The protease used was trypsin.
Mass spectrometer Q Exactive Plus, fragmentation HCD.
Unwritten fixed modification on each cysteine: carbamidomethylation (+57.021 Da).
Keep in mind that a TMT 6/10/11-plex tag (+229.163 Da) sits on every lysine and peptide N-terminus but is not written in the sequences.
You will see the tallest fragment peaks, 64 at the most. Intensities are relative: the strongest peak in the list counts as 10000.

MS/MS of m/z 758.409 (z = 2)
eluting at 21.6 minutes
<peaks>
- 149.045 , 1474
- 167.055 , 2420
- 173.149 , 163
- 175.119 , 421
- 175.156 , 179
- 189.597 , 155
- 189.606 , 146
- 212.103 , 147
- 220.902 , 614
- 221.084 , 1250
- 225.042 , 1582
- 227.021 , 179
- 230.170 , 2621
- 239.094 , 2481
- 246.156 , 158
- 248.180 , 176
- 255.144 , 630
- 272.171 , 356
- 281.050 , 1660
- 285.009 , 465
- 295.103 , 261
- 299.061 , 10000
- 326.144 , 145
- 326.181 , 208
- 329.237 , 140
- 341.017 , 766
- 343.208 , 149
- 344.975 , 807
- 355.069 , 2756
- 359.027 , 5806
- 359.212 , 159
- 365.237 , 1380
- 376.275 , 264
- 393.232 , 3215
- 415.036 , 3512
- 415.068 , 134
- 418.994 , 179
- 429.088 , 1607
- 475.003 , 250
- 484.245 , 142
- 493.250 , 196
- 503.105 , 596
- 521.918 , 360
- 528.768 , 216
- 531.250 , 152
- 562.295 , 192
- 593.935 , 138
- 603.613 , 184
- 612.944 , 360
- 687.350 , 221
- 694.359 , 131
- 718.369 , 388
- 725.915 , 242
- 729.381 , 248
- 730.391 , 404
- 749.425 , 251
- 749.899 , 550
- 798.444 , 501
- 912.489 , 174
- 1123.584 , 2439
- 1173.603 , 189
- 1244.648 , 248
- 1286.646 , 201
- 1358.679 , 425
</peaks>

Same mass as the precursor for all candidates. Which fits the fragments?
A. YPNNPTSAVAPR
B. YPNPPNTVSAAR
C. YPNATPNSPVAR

A, i.e. YPNNPTSAVAPR.

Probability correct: 99%
Peak identities: y1 at 175.119 | intact tag at 230.170 | y2-NH3 at 255.144 | y2 at 272.171 | y3-NH3 at 326.181 | y3 at 343.208 | a1 at 365.237 | b1 at 393.232 | y11²⁺ at 562.295 | b4 at 718.369 | p-NH3²⁺ at 749.899 | y8 at 798.444 | y9 at 912.489 | y11 at 1123.584 | b9 at 1173.603 | b10 at 1244.648